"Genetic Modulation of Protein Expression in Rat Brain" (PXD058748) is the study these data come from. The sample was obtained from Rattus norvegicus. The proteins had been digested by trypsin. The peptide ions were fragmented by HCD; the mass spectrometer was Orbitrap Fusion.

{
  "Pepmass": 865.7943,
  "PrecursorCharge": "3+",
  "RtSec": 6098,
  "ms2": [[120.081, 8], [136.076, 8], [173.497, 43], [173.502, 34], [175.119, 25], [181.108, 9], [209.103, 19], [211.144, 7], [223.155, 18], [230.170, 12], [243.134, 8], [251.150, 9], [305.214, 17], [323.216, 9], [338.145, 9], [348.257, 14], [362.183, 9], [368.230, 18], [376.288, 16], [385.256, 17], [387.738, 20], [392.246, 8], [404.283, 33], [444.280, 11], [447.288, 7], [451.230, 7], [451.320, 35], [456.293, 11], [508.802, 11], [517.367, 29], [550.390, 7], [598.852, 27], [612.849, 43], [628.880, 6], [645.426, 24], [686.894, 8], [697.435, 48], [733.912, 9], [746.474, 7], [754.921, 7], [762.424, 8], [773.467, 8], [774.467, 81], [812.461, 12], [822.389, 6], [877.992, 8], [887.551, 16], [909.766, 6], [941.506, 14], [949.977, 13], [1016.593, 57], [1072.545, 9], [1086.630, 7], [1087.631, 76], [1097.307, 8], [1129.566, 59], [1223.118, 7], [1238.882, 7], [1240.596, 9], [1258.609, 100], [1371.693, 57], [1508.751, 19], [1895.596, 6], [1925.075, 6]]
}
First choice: (tmtpro)-VLQEIEAHIEGMEDLQAPLR
P(correct): 99%
Elemental formula: C107[13C]7H188N28[15N]2O36S
Monoisotopic mass: 2594.3699 Da
Error: -3.4 ppm
Explained intensity: 72%
Cleavages seen: 17 of 19
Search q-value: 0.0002
Order not shown by the fragments: L15-Q16, P18-L19
Annotation: 175.119: y1; 385.256: y3; 456.293: y4; 697.435: y6; 812.461: y7; 941.506: y8; 1072.545: y9; 1129.566: y10; 1258.609: y11; 1371.693: y12; 1508.751: y13; 404.283: b1; 517.367: b2; 645.426: b3; 774.467: b4; 887.551: b5; 1016.593: b6; 1087.631: b7; 612.849: b8++; 733.912: b10++; 762.424: b11++; 949.977: b14++; 368.230: y3-NH3; 1240.596: y11-H2O; 376.288: a1; 746.474: a4; 181.108: AH-CO internal; 209.103: AH internal; 211.144: PL internal; 223.155: HI-CO internal; 243.134: EI internal; 251.150: HI internal; 338.145: EAH internal; 451.230: IEAH internal; 305.214: tag ion